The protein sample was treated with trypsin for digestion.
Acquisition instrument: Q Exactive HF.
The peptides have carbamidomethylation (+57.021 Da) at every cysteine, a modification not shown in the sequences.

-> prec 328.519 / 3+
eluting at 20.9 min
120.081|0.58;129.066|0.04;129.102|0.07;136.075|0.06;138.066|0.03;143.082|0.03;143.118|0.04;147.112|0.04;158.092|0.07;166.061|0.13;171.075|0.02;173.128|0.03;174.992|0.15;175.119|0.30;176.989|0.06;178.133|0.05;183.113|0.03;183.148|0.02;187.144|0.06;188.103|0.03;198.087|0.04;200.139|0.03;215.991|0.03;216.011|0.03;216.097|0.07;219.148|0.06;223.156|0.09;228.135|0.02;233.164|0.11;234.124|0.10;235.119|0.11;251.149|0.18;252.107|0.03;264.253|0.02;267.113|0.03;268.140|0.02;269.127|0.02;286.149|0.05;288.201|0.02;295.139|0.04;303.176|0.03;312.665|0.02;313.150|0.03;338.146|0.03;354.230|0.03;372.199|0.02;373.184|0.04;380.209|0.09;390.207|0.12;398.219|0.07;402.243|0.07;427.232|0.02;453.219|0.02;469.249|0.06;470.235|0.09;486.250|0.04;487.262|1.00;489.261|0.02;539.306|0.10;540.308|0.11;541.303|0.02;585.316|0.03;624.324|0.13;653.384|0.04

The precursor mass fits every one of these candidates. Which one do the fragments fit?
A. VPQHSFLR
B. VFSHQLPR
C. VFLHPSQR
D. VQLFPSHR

Answer: C, VFLHPSQR.

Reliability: very high
What each peak is:
175.119  y1+
303.176  y2+
390.207  y3+
487.262  y4+
624.324  y5+
312.665  y5++
158.092  y1-NH3+
286.149  y2-NH3+
372.199  y3-H2O+
373.184  y3-NH3+
469.249  y4-H2O+
470.235  y4-NH3+
219.148  a2+
188.103  internal-SQ-CO
198.087  internal-SQ-H2O
216.097  internal-SQ
223.156  internal-LH-CO
235.119  internal-HP
251.149  internal-LH
295.139  internal-PSQ-H2O
313.150  internal-PSQ
398.219  internal-FLH
120.081  immonium F